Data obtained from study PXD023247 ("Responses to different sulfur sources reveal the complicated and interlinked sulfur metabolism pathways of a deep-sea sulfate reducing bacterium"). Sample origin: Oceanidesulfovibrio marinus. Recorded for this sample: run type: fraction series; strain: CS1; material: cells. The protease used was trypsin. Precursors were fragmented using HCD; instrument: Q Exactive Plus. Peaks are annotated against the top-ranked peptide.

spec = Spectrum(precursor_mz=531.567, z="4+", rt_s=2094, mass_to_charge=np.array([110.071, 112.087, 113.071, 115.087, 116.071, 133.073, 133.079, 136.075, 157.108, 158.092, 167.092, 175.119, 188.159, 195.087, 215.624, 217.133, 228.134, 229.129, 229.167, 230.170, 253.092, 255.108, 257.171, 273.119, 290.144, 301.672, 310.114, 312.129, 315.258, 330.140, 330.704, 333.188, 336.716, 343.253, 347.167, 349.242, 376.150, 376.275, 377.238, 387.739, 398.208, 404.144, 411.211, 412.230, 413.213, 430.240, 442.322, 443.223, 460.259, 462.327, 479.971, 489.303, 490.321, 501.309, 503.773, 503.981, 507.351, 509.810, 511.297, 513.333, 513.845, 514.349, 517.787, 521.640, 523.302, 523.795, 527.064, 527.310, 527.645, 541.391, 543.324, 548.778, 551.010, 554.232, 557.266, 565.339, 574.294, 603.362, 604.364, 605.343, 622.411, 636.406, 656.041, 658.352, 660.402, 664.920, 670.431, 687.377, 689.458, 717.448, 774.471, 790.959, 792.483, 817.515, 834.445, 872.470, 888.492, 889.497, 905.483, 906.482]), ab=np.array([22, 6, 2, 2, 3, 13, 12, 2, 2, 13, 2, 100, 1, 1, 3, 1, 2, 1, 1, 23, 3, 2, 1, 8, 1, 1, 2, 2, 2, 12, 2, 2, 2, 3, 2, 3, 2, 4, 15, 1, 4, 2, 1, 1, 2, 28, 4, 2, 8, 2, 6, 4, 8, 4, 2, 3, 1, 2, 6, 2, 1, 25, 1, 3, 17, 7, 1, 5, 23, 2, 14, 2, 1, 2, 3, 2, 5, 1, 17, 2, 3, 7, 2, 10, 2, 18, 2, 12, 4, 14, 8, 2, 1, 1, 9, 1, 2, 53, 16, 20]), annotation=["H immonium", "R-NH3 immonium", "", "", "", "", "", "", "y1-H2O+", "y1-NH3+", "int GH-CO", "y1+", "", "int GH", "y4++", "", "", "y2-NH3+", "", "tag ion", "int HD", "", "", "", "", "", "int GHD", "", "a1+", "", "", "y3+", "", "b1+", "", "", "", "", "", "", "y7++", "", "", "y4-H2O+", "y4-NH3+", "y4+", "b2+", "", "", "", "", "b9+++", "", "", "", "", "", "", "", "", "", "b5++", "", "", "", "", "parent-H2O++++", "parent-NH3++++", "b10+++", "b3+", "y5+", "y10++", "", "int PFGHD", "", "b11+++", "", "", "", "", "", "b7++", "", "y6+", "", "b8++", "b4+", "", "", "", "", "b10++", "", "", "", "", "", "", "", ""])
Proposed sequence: [TMT6plex]-IVVEK[TMT6plex]PFGHDLPSAR
How sure: 99%
Mods: a TMT 6/10/11-plex tag on the N-terminus and a TMT 6/10/11-plex tag on K5
Chemical formula: C92[13C]8H161N23[15N]2O25
Explained intensity: 49%
Backbone bonds with an ion: 12 of 14
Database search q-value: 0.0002
From protein: Glucose-6-phosphate 1-dehydrogenase (zwf, A0A6P1ZBF2)
Location: 177-191
Taxon: Oceanidesulfovibrio marinus
Precursor neutral mass: 2122.239 Da
Order not shown by the fragments: P6-F7, S13-A14